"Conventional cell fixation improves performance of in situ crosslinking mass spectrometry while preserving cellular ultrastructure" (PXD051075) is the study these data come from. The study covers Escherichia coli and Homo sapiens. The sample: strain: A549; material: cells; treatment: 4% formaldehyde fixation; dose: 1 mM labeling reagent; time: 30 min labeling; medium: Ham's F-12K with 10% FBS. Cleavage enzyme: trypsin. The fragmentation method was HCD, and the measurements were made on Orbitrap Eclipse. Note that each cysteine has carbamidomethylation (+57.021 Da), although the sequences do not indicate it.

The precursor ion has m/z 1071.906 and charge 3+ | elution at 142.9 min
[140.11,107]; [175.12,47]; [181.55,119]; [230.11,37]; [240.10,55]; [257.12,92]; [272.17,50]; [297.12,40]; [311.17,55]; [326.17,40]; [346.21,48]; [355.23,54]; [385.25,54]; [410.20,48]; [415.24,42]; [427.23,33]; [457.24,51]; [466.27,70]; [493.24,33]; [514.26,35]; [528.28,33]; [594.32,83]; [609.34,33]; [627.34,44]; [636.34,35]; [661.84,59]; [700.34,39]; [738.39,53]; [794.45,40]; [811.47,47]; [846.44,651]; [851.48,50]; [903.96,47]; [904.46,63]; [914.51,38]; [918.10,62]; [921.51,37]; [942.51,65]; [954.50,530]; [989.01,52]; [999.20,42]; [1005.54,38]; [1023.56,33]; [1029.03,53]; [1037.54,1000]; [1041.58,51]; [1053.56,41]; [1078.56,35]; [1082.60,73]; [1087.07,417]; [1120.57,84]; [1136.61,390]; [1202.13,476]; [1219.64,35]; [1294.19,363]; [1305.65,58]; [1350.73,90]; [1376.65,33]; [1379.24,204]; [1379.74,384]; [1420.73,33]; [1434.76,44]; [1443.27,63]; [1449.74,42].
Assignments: y1 +R at 175.12, y2 +P at 272.17, y3 +L at 385.25, y8 at 954.50, y11(2+) +PRD at 661.84, y15(2+) at 846.44, y16(2+) +D at 903.96, y18(2+) +GL at 989.01, y19(2+) +P at 1037.54, y20(2+) +V at 1087.07, y21(2+) +V at 1136.61, y22(2+) +M at 1202.13, y23(2+) +K(+56.03) at 1294.19, y25(2+) +GL at 1379.24, y26(2+) +Q at 1443.27, b4 at 457.24, b5 +G at 514.26, b6 +L at 627.34, b7 +K(+56.03) at 811.47, b8 +M at 942.51, b9 +V at 1041.58, y11-17 at 1305.65, y19-17(2+) at 1029.03, y20-17(2+) at 1078.56, y26-17(2+) at 1434.76, b3-18 at 311.17, b6-18 at 609.34, b7-17 at 794.45, b9-18 at 1023.56, a8 at 914.51, internal TQ at 230.11, internal QQ at 257.12, internal GLK(+56.03) at 355.23, internal K(+56.03)MV at 415.24, internal QQGL at 427.23, y16(2+) iso1 at 904.46, y25(2+) iso1 at 1379.74
Best match: VTQQGLK(+56.03)MVVPGLDGAQIPRDPSQQELPR (prob. 0.90)
Mods: propionylation on K7
Elemental formula: C139H233N41O44S
Calculated mass: 3212.6976 Da
Backbone bonds with an ion: 16 of 28
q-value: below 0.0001
Protein: Fatty acid synthase (FASN, P49327)
Neutral mass: 3212.696 Da
Stretches of unproven order: V1-Q3, G12-L13, G15-I18, P19-D21, P22-E26